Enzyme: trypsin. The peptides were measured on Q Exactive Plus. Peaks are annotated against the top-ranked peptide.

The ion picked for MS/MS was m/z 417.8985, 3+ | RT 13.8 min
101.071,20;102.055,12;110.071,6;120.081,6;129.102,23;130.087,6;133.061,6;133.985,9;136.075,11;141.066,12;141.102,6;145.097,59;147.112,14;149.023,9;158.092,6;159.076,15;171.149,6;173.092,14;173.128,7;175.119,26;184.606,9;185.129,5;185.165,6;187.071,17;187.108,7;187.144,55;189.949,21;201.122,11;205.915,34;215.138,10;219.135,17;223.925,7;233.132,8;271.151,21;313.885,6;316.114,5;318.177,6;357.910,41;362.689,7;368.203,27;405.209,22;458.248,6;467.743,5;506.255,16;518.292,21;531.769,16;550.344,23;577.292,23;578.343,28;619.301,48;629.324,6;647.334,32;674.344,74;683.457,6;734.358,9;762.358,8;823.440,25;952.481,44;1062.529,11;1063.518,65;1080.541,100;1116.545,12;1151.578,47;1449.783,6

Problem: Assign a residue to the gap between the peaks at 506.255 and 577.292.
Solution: The distance between the peaks is 71.037, which fits the residue mass of alanine (A), 71.037.

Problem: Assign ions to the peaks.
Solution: 674.344 = y7, 578.343 = b5, 368.203 = b3, 129.102 = y1-H2O, 577.292 = y6, 550.344 = a5, 271.151 = b2, 506.255 = y5, 147.112 = y1, 184.606 = b3++, 233.132 = b4++, 130.087 = y1-NH3

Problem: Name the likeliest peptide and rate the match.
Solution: NRPPLPAGTNSK
Estimated probability: 99%

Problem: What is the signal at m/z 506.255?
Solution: The peak at m/z 506.255 is y5: the last 5 residues (GTNSK), charge 1+.

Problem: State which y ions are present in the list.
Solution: y1, y5, y6 and y7.

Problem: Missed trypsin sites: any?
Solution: None.

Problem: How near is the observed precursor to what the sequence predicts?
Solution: The mass error is +0.4 ppm, as the calculated m/z is 417.8983.